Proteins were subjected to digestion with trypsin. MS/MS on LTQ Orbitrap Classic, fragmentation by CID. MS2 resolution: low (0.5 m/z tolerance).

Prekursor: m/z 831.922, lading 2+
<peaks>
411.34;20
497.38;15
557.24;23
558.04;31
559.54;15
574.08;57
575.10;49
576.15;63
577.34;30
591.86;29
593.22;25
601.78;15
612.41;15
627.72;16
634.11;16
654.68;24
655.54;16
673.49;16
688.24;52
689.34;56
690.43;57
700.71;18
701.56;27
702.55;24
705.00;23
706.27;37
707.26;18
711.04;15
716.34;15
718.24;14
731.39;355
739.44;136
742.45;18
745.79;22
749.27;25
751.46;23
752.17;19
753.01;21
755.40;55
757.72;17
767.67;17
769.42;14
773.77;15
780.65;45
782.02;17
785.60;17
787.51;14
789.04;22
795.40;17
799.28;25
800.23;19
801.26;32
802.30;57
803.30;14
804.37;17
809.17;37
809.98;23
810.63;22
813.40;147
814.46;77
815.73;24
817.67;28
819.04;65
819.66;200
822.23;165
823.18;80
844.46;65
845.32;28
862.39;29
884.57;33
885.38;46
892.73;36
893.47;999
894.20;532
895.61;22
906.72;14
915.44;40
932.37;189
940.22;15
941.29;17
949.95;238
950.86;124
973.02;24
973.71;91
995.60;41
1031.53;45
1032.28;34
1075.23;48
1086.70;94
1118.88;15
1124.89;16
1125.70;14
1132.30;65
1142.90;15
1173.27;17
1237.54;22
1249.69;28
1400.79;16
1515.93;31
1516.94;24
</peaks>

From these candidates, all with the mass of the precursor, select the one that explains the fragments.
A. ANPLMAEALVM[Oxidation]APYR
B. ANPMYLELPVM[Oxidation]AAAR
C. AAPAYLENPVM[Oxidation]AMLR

B

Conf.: 99%
Assigned peaks:
- y7, 731.39
- b7, 819.66
- b8, 932.37
- y13++, 739.44
- y10, 1086.70
- y9, 973.71
- y8, 844.46
- b7-NH3, 802.30
- b6, 690.43
- b8-NH3, 915.44
- b7-H2O, 801.26
- y8 isotope, 845.32
- y11, 1249.69
- b7-NH3 isotope, 803.30